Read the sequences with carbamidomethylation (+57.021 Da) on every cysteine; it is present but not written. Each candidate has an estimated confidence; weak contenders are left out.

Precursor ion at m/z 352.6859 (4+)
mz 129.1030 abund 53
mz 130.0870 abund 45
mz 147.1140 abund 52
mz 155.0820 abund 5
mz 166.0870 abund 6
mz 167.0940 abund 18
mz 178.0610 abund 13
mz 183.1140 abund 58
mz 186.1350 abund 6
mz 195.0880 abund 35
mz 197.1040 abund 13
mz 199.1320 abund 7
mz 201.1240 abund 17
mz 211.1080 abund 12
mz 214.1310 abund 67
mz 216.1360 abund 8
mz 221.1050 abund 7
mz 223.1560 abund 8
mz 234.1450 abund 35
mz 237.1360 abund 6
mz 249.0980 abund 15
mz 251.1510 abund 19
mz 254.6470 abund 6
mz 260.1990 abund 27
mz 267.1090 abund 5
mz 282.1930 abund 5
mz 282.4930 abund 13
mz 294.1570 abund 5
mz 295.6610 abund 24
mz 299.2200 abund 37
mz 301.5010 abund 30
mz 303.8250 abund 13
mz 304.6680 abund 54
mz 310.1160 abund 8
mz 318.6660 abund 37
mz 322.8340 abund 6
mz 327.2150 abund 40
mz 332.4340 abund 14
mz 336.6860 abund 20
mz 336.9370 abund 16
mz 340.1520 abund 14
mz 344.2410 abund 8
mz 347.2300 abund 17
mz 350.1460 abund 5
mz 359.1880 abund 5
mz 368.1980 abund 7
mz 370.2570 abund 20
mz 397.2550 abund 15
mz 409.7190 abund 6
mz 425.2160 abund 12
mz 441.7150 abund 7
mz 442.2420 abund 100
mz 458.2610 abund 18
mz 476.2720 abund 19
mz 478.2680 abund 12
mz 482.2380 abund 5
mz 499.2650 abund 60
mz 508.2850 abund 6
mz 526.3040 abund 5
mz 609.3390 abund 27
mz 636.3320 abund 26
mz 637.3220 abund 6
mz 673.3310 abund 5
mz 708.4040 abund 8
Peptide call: RGLDGHVM(ox)EHLK
Assignment confidence: 99%
Modifications: oxidation on M8
Elemental formula: C59H98N20O18S
Calculated monoisotopic mass: 1406.7089 Da
Backbone bonds with an ion: 10 of 11
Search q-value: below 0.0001
Precursor neutral mass: 1406.714 Da
Order not fixed by the main ion series: R1-G2
Peaks accounted for: 129.10 y1-H2O; 130.09 y1-NH3; 147.11 y1; 167.09 internal-GH-CO; 186.14 a2; 195.09 internal-GH; 197.10 b2-NH3; 199.13 y3++; 214.13 b2; 223.16 internal-HL-CO; 237.14 internal-HV; 249.10 internal-EH-H2O; 251.15 internal-HL; 254.65 y4-H2O++; 260.20 y2; 267.11 internal-EH; 294.16 internal-GHV; 299.22 a3; 303.83 y7+++; 310.12 internal-DGH; 318.67 b6++; 322.83 y8+++; 327.22 b3; 336.69 p-CH4SO++++; 336.94 p-CH4SO++++ iso1; 359.19 b7-H2O++; 368.20 b7++; 397.26 y3; 425.22 b4-NH3; 441.72 b8++; 442.24 b4; 482.24 b5-NH3; 499.27 b5; 508.29 y4-H2O; 526.30 y4; 609.34 y5-CH4SO; 636.33 b6; 673.33 y5; 708.40 y6-CH4SO

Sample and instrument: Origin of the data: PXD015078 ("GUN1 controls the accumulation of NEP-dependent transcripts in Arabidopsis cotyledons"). The sample is from Arabidopsis thaliana. Sample conditions: strain: Col-0; genotype: wild type; material: seedlings (cotyledons); treatment: lincomycin; time: 6 days after sowing; extract: soluble protein fraction. Digestion of the proteins employed trypsin. Data were collected on Q Exactive.